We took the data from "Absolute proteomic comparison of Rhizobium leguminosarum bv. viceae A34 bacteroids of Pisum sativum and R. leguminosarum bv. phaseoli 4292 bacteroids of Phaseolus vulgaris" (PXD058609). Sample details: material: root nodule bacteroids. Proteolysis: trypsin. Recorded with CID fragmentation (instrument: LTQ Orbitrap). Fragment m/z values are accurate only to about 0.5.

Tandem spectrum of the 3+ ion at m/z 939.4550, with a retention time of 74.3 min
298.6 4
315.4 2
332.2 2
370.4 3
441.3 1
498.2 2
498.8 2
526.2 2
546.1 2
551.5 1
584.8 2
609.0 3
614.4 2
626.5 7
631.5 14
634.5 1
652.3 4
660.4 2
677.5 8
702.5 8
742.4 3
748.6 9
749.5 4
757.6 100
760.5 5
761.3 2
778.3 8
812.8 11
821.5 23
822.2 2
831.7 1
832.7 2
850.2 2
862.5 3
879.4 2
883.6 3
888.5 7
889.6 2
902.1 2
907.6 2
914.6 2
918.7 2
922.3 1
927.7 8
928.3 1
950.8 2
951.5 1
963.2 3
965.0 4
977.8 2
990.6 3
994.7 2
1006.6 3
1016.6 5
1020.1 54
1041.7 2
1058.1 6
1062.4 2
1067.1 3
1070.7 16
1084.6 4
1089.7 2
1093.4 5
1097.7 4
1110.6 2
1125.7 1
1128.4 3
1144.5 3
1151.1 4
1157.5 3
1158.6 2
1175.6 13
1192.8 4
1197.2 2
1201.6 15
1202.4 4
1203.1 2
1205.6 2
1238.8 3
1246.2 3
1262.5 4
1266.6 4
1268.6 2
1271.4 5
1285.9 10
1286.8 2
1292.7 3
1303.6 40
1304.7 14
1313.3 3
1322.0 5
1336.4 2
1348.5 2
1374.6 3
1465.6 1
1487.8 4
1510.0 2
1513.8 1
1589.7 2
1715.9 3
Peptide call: TLAEFDTPNWQPSNAQQWAGGQITR, probability 0.99
Theoretical neutral mass: 2815.3314 Da | Precursor error: +4.2 ppm | Backbone bonds with an ion: 12 of 24 | Measured neutral mass: 2815.343 Da
Assignments: 631.5 [y6], 677.5 [b6], 702.5 [y7], 748.6 [y14-H2O 2+], 757.6 [y14 2+], 760.5 [b7-H2O], 761.3 [b7-H2O isotope], 778.3 [b7], 812.8 [y15-H2O 2+ or y15-NH3 2+], 821.5 [y15 2+], 888.5 [y8], 889.6 [y8 isotope], 914.6 [y16 2+], 965.0 [b17 2+], 1016.6 [y9], 1020.1 [y18 2+], 1058.1 [b18 2+], 1070.7 [y19 2+], 1084.6 [b19-H2O 2+], 1157.5 [b10-H2O], 1158.6 [b10-H2O isotope], 1175.6 [b10], 1192.8 [y21-H2O 2+], 1201.6 [y21 2+], 1271.4 [b23 2+], 1292.7 [y23-H2O 2+], 1303.6 [b11], 1304.7 [b11 isotope], 1487.8 [b13], 1513.8 [y14]